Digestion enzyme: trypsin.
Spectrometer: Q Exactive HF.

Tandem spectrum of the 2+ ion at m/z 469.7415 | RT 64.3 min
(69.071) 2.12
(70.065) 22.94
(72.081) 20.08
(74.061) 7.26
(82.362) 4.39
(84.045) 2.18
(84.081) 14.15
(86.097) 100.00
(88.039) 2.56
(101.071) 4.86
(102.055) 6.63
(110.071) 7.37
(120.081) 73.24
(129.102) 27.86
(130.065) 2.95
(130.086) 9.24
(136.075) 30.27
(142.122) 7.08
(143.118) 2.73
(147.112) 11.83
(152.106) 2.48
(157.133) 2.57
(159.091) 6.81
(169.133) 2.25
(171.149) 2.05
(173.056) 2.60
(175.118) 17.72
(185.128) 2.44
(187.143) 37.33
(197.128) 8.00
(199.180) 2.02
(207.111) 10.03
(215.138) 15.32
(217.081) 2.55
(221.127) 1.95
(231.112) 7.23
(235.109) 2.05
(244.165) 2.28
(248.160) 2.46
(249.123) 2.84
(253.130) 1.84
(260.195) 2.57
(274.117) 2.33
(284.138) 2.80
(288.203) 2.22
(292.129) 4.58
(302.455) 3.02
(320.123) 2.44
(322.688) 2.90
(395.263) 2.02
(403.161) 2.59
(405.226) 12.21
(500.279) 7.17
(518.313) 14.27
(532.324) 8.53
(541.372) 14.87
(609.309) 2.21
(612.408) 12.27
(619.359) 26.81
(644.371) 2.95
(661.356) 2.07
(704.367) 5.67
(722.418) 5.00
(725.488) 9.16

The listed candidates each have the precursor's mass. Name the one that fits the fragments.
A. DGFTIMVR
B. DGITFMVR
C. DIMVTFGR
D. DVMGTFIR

Choice A, DGFTIMVR. Matched b and y ions: 6 for A, 3 for B, 1 for C and 3 for D.

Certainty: very strong
Peak labels:
72.08  V immonium
74.06  T immonium
86.10  L/I immonium
88.04  a1
120.08  F immonium
173.06  b2
175.12  y1
187.14  TI-28 internal
197.13  TI-18 internal
215.14  TI internal
221.13  FT-28 internal
231.11  FT-18 internal
249.12  FT internal
292.13  a3
320.12  b3
403.16  b4-18
405.23  y3
518.31  y4
619.36  y5